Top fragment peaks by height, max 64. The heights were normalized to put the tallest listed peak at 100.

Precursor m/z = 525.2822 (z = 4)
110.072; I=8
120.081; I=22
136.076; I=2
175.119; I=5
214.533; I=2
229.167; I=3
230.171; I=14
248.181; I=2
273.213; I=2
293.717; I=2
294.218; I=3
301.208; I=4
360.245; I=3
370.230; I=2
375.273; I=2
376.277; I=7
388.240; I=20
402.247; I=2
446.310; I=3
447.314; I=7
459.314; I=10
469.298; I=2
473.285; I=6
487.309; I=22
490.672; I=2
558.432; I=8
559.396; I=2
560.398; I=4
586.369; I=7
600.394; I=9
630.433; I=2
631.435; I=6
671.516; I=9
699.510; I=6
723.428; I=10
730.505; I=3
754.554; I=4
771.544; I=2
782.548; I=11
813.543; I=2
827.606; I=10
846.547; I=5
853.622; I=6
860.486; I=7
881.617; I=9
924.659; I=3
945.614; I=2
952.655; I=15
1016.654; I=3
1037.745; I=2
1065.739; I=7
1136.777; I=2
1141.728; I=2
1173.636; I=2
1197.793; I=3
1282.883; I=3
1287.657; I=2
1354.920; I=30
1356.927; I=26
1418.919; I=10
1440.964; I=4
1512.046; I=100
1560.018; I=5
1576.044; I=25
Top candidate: (+229.16)-ASVLFDTM(+15.99)QHHLALNR [high]
Calculated mass: 2097.0992 Da
Intensity explained: 30%
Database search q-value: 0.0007
Source protein: Microtubule-associated protein 1B (MAP1B, P46821)
Protein positions: 1834-1849
Species: Homo sapiens
Order taken from the database: F5-Q9, L14-N15
Peak labels:
  110.072 imm H
  120.081 imm F
  175.119 y1
  230.171 intact tag
  273.213 a1
  301.208 b1
  360.245 a2
  370.230 b2-H2O
  388.240 b2
  402.247 y3
  459.314 a3
  469.298 b3-H2O
  473.285 y4
  487.309 b3
  586.369 y5
  600.394 b4
  723.428 y6
  860.486 y7
  1287.657 y11-CH4SO

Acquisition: Source organism: Homo sapiens. Sample details: strain: iPSC line with NKX2-1 GFP and SFTPC tdTomato reporters; material: iPSC-derived alveolar epithelial type 2 cells; genotype: doxycycline-inducible KRAS G12D in AAVS1; extract: whole proteome; tmt mix: doxycycline vs vehicle. Peptides were produced with trypsin as the protease. Recorded on Q Exactive HF-X. Multiply charged fragments may be listed at their singly charged m/z, since the data were charge-deconvoluted.